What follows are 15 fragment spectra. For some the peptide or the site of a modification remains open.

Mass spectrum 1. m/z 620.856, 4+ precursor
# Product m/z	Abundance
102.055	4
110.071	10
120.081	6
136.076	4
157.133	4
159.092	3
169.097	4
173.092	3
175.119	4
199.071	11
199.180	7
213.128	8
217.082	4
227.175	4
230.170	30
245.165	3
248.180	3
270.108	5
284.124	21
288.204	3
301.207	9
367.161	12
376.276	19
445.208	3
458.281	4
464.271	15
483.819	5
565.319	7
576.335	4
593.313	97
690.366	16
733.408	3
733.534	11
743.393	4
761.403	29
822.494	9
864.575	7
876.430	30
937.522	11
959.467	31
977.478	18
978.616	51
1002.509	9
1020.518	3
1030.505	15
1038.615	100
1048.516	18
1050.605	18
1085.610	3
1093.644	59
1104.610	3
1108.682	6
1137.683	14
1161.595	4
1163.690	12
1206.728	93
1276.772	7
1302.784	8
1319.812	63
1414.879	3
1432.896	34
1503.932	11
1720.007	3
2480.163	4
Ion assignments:
376.276: y1
733.534: y2
864.575: y3
978.616: y4
1093.644: y5
1206.728: y6
1319.812: y7
1432.896: y8
1503.932: y9
1720.007: y11
301.207: b1
464.271: b2
593.313: b3
690.366: b4
761.403: b5
876.430: b6
977.478: b7
1048.516: b8
1161.595: b9
1302.784: y7-NH3
1414.879: y8-H2O
743.393: b5-H2O
959.467: b7-H2O
1030.505: b8-H2O
565.319: a3
733.408: a5
1020.518: a8
169.097: internal PA
173.092: internal TA
199.071: internal DT-H2O
199.180: internal LL-CO
217.082: internal DT
227.175: internal LL
284.124: internal PAD
102.055: immonium E
136.076: immonium Y
230.170: intact tag
Plausible peptides:
- [TMT6plex]-AYEPADTALLLDNMK[TMT6plex]K[TMT6plex] (confidence 0.99)

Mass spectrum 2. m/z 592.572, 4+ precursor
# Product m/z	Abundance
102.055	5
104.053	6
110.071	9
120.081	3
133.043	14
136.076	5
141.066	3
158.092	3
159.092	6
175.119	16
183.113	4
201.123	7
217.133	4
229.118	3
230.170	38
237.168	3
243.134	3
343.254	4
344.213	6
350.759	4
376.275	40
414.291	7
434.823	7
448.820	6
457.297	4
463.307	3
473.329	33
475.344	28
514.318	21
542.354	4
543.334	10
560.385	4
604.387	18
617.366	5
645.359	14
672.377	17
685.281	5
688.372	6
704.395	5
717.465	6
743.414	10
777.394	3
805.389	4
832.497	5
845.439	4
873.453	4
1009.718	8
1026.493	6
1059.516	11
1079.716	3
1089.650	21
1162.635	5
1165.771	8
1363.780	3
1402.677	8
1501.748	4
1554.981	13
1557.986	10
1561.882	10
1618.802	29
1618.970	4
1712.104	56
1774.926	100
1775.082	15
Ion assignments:
376.275: y1
473.329: y2
237.168: y2²⁺
1363.780: y7
1561.882: y9
344.213: b1
457.297: b2
514.318: b3
645.359: b4
805.389: b5
617.366: a4
777.394: a5
845.439: internal PTC[Carbamidomethyl]K[TMT6plex]E
102.055: immonium E
104.053: immonium M
120.081: immonium F
133.043: immonium C(cam)
230.170: intact tag
Plausible peptides:
- [TMT6plex]-NIGMC[Carbamidomethyl]PTC[Carbamidomethyl]K[TMT6plex]EPFPK[TMT6plex] with an M+1 precursor (confidence 0.99)

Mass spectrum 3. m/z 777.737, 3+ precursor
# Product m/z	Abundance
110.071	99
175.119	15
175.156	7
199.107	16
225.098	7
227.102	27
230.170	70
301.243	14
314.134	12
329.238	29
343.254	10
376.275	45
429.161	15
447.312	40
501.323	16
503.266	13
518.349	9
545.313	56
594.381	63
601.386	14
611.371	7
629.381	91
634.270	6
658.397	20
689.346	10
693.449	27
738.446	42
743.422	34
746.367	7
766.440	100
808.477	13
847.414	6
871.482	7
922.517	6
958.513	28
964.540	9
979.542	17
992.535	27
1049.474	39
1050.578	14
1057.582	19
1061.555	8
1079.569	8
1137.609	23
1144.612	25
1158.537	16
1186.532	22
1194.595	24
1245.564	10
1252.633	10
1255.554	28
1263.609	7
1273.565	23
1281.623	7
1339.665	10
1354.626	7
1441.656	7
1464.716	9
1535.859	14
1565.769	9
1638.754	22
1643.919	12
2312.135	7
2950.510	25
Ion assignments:
376.275: y1
447.312: y2
594.381: y3
693.449: y4
808.477: y5
922.517: y6
979.542: y7
1050.578: y8
1137.609: y9
1252.633: y10
1339.665: y11
1565.769: y13
343.254: b1
501.323: b3
629.381: b4
766.440: b5
992.535: b7
1079.569: b8
1194.595: b9
1281.623: b10
1638.754: b14
611.371: b4-H2O
1061.555: b8-H2O
1263.609: b10-H2O
601.386: a4
738.446: a5
964.540: a7
199.107: internal PE-CO
227.102: internal PE
314.134: internal PES
429.161: internal PESN[Deamidated]
110.071: immonium H
230.170: intact tag
Plausible peptides:
- [TMT6plex]-LGTQHPESN[Deamidated]SAGNDVFAK[TMT6plex] (confidence 0.99)

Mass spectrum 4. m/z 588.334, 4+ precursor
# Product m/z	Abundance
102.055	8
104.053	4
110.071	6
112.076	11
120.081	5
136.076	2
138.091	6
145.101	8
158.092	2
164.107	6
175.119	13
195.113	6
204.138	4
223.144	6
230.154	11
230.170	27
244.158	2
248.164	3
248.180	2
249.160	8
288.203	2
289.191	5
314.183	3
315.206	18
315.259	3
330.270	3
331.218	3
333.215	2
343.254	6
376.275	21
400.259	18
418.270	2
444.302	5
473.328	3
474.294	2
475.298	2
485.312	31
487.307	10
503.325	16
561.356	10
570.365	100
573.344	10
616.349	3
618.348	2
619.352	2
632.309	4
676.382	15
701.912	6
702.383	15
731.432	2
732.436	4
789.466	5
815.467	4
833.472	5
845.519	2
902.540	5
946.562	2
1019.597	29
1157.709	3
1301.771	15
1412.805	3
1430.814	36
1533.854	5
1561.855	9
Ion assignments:
376.275: y1
561.356: y3
676.382: y4
789.466: y5
331.218: b1
444.302: b2
573.344: b3
702.383: b4
815.467: b5
1301.771: b7
1430.814: b8
1561.855: b9
487.307: y2-NH3
244.158: y2-NH3²⁺
1412.805: b8-H2O
1533.854: a9
616.349: internal EK[TMT6plex]E
618.348: internal K[TMT6plex]EM
731.432: internal K[TMT6plex]EML
102.055: immonium E
104.053: immonium M
230.170: intact tag
Plausible peptides:
- [TMT6plex]-TIEELEK[TMT6plex]EMLN[Deamidated]GQK[TMT6plex] (confidence 0.90)

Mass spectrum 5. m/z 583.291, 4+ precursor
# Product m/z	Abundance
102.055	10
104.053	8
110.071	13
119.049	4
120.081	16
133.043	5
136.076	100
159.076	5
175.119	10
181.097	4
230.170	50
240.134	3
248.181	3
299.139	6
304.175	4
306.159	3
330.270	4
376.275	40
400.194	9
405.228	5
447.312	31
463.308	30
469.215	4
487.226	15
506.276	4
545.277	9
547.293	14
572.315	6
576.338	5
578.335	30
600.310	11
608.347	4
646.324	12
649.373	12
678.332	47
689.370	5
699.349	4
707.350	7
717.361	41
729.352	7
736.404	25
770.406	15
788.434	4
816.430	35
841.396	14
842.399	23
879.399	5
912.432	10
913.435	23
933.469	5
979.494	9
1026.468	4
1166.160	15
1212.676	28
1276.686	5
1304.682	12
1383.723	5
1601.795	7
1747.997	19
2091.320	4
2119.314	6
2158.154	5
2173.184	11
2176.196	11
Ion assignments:
175.119: y1
306.159: y2
405.228: y3
506.276: y4
707.350: y6
879.399: y8
1026.468: y9
1383.723: y10
1601.795: y12
400.194: b3
487.226: b4
600.310: b5
729.352: b6
1304.682: b9
469.215: b4-H2O
572.315: a5
1276.686: a9
102.055: immonium E
104.053: immonium M
120.081: immonium F
230.170: intact tag
Plausible peptides:
- RQDSLESMK[TMT6plex]FGDSNTVMR (confidence 0.99)

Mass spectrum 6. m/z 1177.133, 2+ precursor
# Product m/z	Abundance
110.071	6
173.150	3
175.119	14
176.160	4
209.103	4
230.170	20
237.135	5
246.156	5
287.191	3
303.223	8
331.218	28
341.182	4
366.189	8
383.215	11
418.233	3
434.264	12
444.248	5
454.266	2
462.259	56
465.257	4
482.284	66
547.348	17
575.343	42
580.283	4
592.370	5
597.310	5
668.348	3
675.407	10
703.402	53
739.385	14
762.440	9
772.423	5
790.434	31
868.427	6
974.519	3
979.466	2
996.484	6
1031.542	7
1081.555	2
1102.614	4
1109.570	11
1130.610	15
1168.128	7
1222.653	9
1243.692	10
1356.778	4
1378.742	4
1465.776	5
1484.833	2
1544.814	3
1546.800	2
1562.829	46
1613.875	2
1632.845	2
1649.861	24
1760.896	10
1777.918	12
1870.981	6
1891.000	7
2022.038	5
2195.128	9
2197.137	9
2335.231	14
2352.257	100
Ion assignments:
175.119: y1
246.156: y2
383.215: y3
482.284: y4
597.310: y5
668.348: y6
739.385: y7
868.427: y8
996.484: y9
1109.570: y10
1222.653: y11
1378.742: y13
1465.776: y14
1562.829: y15
1649.861: y16
1777.918: y17
1891.000: y18
2022.038: y19
331.218: b1
462.259: b2
575.343: b3
703.402: b4
790.434: b5
974.519: b7
1031.542: b8
1130.610: b9
1243.692: b10
1356.778: b11
1484.833: b12
1613.875: b13
1870.981: b16
366.189: y3-NH3
465.257: y4-NH3
580.283: y5-NH3
979.466: y9-NH3
1544.814: y15-H2O
1632.845: y16-NH3
1760.896: y17-NH3
444.248: b2-H2O
772.423: b5-H2O
303.223: a1
434.264: a2
547.348: a3
675.407: a4
762.440: a5
1102.614: a9
1168.128: precursor-NH3²⁺
2352.257: precursor
209.103: internal HA
237.135: internal VH
341.182: internal PSGV
454.266: internal PSGVI
110.071: immonium H
230.170: intact tag
Plausible peptides:
- [TMT6plex]-TMIQSPSGVILQEAADVHAR with an M+1 precursor (confidence 0.99)

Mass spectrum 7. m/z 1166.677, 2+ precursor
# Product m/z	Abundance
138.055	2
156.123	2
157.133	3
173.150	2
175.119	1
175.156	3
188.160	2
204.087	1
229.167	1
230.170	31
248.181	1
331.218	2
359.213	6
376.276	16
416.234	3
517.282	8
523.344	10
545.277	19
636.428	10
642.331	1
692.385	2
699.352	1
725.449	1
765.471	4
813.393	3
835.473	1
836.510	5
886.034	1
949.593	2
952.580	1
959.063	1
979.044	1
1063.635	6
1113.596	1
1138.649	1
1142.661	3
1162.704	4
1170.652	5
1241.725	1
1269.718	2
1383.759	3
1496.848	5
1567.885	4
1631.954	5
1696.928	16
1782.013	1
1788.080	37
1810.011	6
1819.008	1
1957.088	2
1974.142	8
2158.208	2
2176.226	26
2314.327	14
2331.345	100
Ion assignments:
376.276: y1
523.344: y2
636.428: y3
765.471: y4
836.510: y5
949.593: y6
1063.635: y7
1162.704: y8
1788.080: y12
959.063: y13²⁺
1974.142: y14
359.213: b1
416.234: b2
545.277: b3
642.331: b4
699.352: b5
813.393: b6
1170.652: b7
1269.718: b8
1383.759: b9
692.385: b9²⁺
1496.848: b10
1567.885: b11
1696.928: b12
1810.011: b13
1957.088: b14
979.044: b14²⁺
886.034: y12-NH3²⁺
331.218: a1
517.282: a3
1142.661: a7
1241.725: a8
1782.013: a13
725.449: internal PGNK[TMT6plex]V
230.170: intact tag
Plausible peptides:
- [TMT6plex]-EGEPGNK[TMT6plex]VNLAELFK[TMT6plex] (confidence 0.99)

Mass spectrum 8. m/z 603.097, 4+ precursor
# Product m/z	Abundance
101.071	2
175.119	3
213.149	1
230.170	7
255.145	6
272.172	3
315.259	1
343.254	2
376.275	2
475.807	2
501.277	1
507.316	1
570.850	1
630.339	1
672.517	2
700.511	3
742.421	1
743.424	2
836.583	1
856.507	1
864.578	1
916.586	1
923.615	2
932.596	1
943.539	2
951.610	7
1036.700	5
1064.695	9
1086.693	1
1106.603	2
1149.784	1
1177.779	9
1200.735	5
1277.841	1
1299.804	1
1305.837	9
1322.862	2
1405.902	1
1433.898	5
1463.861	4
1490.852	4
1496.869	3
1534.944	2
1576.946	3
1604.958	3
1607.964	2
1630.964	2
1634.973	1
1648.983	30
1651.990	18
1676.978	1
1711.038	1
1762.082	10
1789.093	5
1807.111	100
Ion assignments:
376.275: y1
507.316: y2
916.586: b4
1086.693: b6
1200.735: b7
1299.804: b8
101.071: immonium Q
230.170: intact tag
Plausible peptides:
- [TMT6plex]-SIK[TMT6plex]EVANVC[Carbamidomethyl]NQSLMK[TMT6plex] with an M+1 precursor (confidence 0.90)

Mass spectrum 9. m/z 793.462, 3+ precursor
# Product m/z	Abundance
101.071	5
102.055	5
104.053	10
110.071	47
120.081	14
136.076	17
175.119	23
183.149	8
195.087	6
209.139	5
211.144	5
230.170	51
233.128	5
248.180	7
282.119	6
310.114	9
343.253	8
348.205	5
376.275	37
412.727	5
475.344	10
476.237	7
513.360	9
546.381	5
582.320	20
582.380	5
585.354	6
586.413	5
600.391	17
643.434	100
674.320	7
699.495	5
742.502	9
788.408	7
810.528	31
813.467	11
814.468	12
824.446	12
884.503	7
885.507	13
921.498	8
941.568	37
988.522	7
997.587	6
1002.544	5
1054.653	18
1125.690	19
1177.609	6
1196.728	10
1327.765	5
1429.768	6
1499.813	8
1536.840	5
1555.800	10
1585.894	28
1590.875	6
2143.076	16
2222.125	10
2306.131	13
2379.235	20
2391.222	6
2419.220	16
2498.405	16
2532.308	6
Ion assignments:
376.275: y1
475.344: y2
546.381: y3
643.434: y4
742.502: y5
343.253: b1
513.360: b3
600.391: b4
810.528: b6
941.568: b7
1054.653: b8
1125.690: b9
1196.728: b10
1327.765: b11
1499.813: b13
582.380: b4-H2O
183.149: internal PL-CO
195.087: internal GH
211.144: internal PL
310.114: internal N[Deamidated]GH
104.053: immonium M
110.071: immonium H
230.170: intact tag
Plausible peptides:
- [TMT6plex]-LGISPLMLAAMN[Deamidated]GHVPAVK[TMT6plex] (confidence 0.90)

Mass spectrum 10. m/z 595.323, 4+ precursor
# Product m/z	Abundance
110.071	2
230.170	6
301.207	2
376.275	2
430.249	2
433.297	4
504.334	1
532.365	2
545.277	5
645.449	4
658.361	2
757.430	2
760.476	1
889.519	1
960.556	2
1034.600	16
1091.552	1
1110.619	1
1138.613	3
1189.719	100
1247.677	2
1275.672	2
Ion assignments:
376.275: y1
504.334: y2
1138.613: b6
1275.672: b7
1110.619: a6
1247.677: a7
110.071: immonium H
230.170: intact tag
Plausible peptides:
- [TMT6plex]-DDGK[TMT6plex]TYHVGEQWQK[TMT6plex] (confidence 0.90)

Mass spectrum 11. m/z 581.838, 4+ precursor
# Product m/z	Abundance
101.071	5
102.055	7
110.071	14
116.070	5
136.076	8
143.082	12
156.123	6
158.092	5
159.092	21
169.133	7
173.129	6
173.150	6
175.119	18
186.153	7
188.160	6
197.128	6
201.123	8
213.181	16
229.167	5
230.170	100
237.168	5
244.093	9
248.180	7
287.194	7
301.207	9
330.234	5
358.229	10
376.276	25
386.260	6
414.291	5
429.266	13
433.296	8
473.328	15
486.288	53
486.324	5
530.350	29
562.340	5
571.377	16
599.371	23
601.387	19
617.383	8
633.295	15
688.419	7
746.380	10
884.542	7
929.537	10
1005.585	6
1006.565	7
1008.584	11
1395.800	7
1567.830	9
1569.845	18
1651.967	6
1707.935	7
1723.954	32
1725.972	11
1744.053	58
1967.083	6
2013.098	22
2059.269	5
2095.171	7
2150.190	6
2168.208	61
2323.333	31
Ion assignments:
376.276: y1
473.328: y2
237.168: y2²⁺
530.350: y3
601.387: y4
929.537: y7
1725.972: y13
287.194: b1
358.229: b2
429.266: b3
486.288: b4
599.371: b5
1395.800: b11
1723.954: b14
330.234: a2
571.377: a5
244.093: internal GDA
230.170: intact tag
Plausible peptides:
- [TMT6plex]-GAAGLP[Oxidation]GPK[TMT6plex]GDRGDAGPK[TMT6plex] (confidence 0.65)
- other (confidence 0.35)

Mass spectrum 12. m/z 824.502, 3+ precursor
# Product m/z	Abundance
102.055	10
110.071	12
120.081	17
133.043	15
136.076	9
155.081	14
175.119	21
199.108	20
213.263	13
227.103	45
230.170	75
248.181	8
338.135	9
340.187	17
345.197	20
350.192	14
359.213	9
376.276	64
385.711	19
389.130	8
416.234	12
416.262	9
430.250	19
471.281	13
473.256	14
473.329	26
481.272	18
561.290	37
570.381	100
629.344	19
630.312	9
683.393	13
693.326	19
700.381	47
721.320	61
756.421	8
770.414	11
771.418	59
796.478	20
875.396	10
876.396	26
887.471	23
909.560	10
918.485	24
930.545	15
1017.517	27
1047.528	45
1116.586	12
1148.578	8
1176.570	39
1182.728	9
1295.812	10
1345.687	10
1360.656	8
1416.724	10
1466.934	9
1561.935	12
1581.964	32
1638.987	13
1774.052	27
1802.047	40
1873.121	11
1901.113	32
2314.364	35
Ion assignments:
376.276: y1
473.329: y2
570.381: y3
1561.935: y10
345.197: b1
416.234: b2
473.256: b3
683.393: b5
796.478: b6
909.560: b7
1466.934: b10
1581.964: b11
1638.987: b12
1802.047: b13
1901.113: b14
1774.052: a13
1873.121: a14
136.076: immonium Y
230.170: intact tag
Plausible peptides:
- [TMT6plex]-DAGPLLISLK[TMT6plex]DGYVPPK[TMT6plex] with an M+1 precursor (confidence 0.99)

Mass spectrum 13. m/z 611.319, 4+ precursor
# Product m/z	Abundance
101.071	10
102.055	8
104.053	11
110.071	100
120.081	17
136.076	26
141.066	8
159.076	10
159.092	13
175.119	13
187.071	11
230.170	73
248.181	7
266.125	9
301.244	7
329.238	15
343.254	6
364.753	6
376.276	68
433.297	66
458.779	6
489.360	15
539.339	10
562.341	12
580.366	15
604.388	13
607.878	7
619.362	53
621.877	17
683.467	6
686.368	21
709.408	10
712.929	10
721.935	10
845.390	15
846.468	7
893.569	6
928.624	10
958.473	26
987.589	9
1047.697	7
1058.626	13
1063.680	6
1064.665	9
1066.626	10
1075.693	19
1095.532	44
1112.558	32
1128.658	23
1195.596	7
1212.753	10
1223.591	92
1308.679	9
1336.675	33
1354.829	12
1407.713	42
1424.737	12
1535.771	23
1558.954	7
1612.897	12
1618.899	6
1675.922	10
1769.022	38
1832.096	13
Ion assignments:
376.276: y1
433.297: y2
562.341: y3
619.362: y4
845.390: b5
958.473: b6
1095.532: b7
1223.591: b8
1336.675: b9
1407.713: b10
1535.771: b11
1195.596: a8
1308.679: a9
159.076: internal GE-CO
187.071: internal GE
266.125: internal HQ
101.071: immonium Q
102.055: immonium E
104.053: immonium M
110.071: immonium H
136.076: immonium Y
230.170: intact tag
Plausible peptides:
- [TMT6plex]-DSYYSIHQIAQMGVGEGK[TMT6plex] with an M+1 precursor (confidence 0.99)

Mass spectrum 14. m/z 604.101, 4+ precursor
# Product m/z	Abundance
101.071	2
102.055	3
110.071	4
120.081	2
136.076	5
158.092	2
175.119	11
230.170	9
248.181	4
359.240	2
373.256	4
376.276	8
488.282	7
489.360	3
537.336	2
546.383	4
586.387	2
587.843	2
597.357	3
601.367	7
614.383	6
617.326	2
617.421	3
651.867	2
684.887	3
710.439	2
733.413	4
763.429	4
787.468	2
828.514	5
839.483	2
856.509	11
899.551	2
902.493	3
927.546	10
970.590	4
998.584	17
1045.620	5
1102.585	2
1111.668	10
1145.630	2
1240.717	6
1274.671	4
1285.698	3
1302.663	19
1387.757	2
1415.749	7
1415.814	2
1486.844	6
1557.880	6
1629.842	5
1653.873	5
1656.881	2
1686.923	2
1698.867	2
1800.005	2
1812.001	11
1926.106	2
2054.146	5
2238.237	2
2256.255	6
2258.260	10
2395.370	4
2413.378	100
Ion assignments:
175.119: y1
359.240: y3
488.282: y4
617.326: y5
1045.620: y7
651.867: y9²⁺
1415.814: y10
1486.844: y11
1557.880: y12
1686.923: y13
1800.005: y14
614.383: b3
856.509: b5
927.546: b6
998.584: b7
1111.668: b8
1240.717: b9
684.887: b10²⁺
1926.106: b13
158.092: y1-NH3
1285.698: y9-NH3
597.357: b3-NH3
710.439: b4-NH3
839.483: b5-NH3
586.387: a3
828.514: a5
899.551: a6
970.590: a7
2413.378: precursor
101.071: immonium Q
102.055: immonium E
230.170: intact tag
Plausible peptides:
- [TMT6plex]-RVELEAALQ[Deamidated]QAK[TMT6plex]EELAR (confidence 0.50)
- [TMT6plex]-RVELEAALQQ[Deamidated]AK[TMT6plex]EELAR (confidence 0.45)
Same sequence; the site is what is uncertain.

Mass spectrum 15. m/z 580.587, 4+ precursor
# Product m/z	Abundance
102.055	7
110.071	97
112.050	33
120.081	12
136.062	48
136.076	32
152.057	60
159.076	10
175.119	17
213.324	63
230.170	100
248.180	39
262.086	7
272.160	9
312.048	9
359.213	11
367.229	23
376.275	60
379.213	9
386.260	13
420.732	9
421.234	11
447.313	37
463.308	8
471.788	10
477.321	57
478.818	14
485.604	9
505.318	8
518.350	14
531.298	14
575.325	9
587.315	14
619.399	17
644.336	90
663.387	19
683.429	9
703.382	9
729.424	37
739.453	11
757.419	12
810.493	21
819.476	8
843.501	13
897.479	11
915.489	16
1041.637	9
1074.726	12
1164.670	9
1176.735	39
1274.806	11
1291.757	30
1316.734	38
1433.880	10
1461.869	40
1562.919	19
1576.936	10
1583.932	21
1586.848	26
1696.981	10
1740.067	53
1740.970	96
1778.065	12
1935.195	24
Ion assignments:
376.275: y1
447.313: y2
518.350: y3
619.399: y4
819.476: y6
1176.735: y7
1291.757: y8
1461.869: y10
1562.919: y11
367.229: b1
587.315: b3
644.336: b4
757.419: b5
379.213: b5²⁺
915.489: b7
420.732: b6-H2O²⁺
897.479: b7-H2O
729.424: a5
272.160: internal GLT
102.055: immonium E
110.071: immonium H
136.076: immonium Y
230.170: intact tag
Plausible peptides:
- [TMT6plex]-HYGGLTGLN[Deamidated]K[TMT6plex]AETAAK[TMT6plex] (confidence 0.98)

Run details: Derived from Homo sapiens. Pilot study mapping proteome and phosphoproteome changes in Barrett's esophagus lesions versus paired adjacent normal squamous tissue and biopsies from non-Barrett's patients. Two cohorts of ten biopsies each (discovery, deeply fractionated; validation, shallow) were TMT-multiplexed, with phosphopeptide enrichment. Digested with trypsin. Instrument: Q Exactive HF-X. Multiply charged fragments may be listed at their singly charged m/z, since the data were charge-deconvoluted.